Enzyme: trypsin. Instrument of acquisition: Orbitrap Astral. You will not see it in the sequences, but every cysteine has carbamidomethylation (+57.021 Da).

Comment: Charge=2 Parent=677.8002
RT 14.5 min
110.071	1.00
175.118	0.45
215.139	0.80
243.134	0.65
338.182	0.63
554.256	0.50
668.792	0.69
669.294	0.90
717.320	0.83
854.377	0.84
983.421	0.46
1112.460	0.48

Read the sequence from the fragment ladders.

Precursor m/z 677.8002 at 2+ works out to 1353.586 Da neutral mass.

The y ions, taken from the C-terminus, build up from water plus a proton (19.018):
y1 175.118: +156.100 = R
y2 338.182: +163.064 = Y
y4 554.256: +216.074 = possibly D + T, or E + S
y5 717.320: +163.064 = Y
y6 854.377: +137.057 = H
y7 983.421: +129.044 = E
y8 1112.460: +129.039 = E
Mass difference, last y ion to MH+: 242.13 = possibly E + L/I, or K + N

From these steps alone: [gap 242.13]EEHY[gap 216.074]YR.

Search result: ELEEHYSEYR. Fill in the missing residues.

242.13 = EL (calculated 242.127)
216.074 = SE (calculated 216.075)
Whole peptide: calculated 1353.584 Da, measured 1353.586.

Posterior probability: 0.99
Annotation:
175.118 → y(1)
338.182 → y(2)
554.256 → y(4)
717.320 → y(5)
854.377 → y(6)
983.421 → y(7)
1112.460 → y(8)
243.134 → b(2)
215.139 → a(2)
668.792 → precursor-H2O++
110.071 → H immonium
669.294 → precursor-H2O++ isotope